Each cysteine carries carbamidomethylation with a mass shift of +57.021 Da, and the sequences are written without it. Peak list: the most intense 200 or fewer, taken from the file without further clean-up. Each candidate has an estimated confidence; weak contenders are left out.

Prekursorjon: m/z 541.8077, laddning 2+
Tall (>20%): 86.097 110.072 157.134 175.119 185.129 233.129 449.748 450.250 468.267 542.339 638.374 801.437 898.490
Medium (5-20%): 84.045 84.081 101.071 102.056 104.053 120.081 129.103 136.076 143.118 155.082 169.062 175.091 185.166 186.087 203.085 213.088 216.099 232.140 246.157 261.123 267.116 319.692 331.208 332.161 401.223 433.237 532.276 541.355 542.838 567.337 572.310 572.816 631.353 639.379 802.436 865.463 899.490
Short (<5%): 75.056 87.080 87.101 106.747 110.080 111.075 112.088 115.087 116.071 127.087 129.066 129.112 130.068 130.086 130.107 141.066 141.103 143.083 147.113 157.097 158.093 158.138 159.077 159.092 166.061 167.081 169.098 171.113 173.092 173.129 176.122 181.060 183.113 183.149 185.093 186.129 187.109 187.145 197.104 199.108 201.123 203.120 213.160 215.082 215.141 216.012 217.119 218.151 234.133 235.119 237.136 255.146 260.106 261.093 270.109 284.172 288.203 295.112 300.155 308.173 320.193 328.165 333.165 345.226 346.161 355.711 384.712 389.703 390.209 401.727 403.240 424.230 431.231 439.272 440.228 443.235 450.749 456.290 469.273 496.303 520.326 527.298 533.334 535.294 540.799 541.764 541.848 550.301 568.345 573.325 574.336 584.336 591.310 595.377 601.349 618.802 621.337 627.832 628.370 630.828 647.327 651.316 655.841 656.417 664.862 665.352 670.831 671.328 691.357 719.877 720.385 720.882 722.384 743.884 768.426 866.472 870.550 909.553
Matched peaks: [(86.097, "immonium L/I"), (87.101, "immonium L/I iso1"), (110.072, "immonium H"), (111.075, "immonium H iso1"), (112.088, "immonium R-NH3"), (129.103, "internal VG-CO"), (129.112, "immonium R"), (136.076, "immonium Y"), (143.118, "internal AV-CO"), (157.097, "internal VG"), (157.134, "a_2"), (158.093, "y_1-NH3"), (158.138, "a_2 iso1"), (171.113, "internal AV"), (175.119, "y_1"), (176.122, "y_1 iso1"), (185.129, "b_2"), (232.140, "y_2"), (233.129, "internal PY-CO"), (234.133, "internal PY-CO iso1"), (237.136, "internal VH"), (261.123, "internal PY"), (284.172, "y_5++"), (308.173, "internal AVH"), (319.692, "y_6++"), (320.193, "y_6++ iso1"), (331.208, "y_3"), (332.161, "internal PYA"), (333.165, "internal PYA iso1"), (401.223, "y_7++"), (401.727, "y_7++ iso1"), (431.231, "internal PYAV"), (449.748, "y_8++"), (450.250, "y_8++ iso1"), (450.749, "y_8++ iso2"), (468.267, "y_4"), (469.273, "y_4 iso1"), (567.337, "y_5"), (568.345, "y_5 iso1"), (638.374, "y_6"), (639.379, "y_6 iso1"), (801.437, "y_7"), (802.436, "y_7 iso1"), (898.490, "y_8"), (899.490, "y_8 iso1")]
Peptide call: ALPYAVHVGR
Probability correct: 99%
Elemental formula: C50H79N15O12; Calculated mass: 1081.6033 Da; Precursor error: -2.2 ppm; Matched intensity: 58%; Bonds covered: 8 of 9; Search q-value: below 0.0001; Taxon: Frankia alni

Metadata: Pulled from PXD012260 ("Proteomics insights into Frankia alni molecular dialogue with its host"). Species of origin: Frankia alni ACN14a. The sample: strain: ACN14a. Digested with trypsin. The measurements were made on Q Exactive.